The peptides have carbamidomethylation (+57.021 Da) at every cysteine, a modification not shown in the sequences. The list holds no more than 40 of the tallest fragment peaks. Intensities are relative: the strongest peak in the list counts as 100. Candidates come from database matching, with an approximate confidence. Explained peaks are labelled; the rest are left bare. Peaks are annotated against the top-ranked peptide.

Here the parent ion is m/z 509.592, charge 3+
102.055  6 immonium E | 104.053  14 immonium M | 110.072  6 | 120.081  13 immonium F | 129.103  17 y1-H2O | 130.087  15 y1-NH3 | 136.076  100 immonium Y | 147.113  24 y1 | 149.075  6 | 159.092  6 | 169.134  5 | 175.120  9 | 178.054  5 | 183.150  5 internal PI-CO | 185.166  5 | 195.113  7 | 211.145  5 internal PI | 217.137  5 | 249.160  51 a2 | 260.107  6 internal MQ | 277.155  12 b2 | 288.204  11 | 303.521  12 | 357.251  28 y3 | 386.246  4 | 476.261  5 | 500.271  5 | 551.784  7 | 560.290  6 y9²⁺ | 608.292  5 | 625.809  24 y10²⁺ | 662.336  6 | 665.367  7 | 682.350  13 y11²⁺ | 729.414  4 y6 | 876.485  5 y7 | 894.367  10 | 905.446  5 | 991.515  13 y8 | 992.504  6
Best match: YLMQDFEKDPIK
Posterior probability: 0.99
Mods: none
Elemental formula: C70H107N15O21S
Calculated mass: 1525.7487 Da
Intensity explained: 72%
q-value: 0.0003
From protein: Stage IV sporulation protein A (spoIVA, A0ABT6TF68)
Position in protein: 427-438
Observed mass: 1525.754 Da
Residues the ladder does not order: E7-D9, P10-I11

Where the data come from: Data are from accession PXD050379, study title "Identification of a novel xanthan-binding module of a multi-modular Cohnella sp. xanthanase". Species of origin: Cohnella sp. The sample: strain: 56 VKM B-36720; genome: JAZDQE000000000; material: culture supernatant (secretome); extract: in-gel tryptic digest. The digesting enzyme was trypsin. Acquisition: HCD on Q Exactive HF.